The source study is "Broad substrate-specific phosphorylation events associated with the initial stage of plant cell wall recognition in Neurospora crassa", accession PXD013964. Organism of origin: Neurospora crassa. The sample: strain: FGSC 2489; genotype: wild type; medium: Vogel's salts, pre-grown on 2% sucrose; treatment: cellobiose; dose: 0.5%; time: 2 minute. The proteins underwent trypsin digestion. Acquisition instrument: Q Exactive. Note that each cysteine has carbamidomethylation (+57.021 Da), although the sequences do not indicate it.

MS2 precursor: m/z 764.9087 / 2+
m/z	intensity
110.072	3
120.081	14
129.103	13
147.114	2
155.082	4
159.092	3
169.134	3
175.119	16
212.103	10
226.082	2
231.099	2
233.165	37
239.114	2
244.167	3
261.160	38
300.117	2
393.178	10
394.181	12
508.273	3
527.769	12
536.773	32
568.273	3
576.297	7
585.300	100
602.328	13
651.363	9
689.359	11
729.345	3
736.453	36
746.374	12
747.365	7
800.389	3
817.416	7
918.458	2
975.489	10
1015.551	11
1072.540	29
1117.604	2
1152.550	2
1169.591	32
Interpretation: IFVPPGTQSPTQTR
Estimated confidence: 0.99
Alternative assignments: none
PTMs: none
Bonds covered: 9 of 13
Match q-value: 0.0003
Protein's organism: Neurospora crassa
Observed mass: 1527.803 Da
Order not fixed by the main ion series: I1-F2, P10-T13
Peak identities:
110.072	3	unknown
120.081	14	imm(F)
129.103	13	unknown
147.114	2	unknown
155.082	4	internal-PG
159.092	3	unknown
169.134	3	unknown
175.119	16	y1
212.103	10	unknown
226.082	2	unknown
231.099	2	unknown
233.165	37	a2
239.114	2	unknown
244.167	3	unknown
261.160	38	b2
300.117	2	unknown
393.178	10	unknown
394.181	12	unknown
508.273	3	unknown
527.769	12	y10-H2O^2+
536.773	32	y10^2+
568.273	3	internal-PPGTQS
576.297	7	y11-H2O^2+
585.300	100	y11^2+
602.328	13	y5
651.363	9	unknown
689.359	11	y6
729.345	3	unknown
736.453	36	unknown
746.374	12	unknown
747.365	7	unknown
800.389	3	y7-NH3
817.416	7	y7
918.458	2	y8
975.489	10	y9
1015.551	11	unknown
1072.540	29	y10
1117.604	2	unknown
1152.550	2	unknown
1169.591	32	y11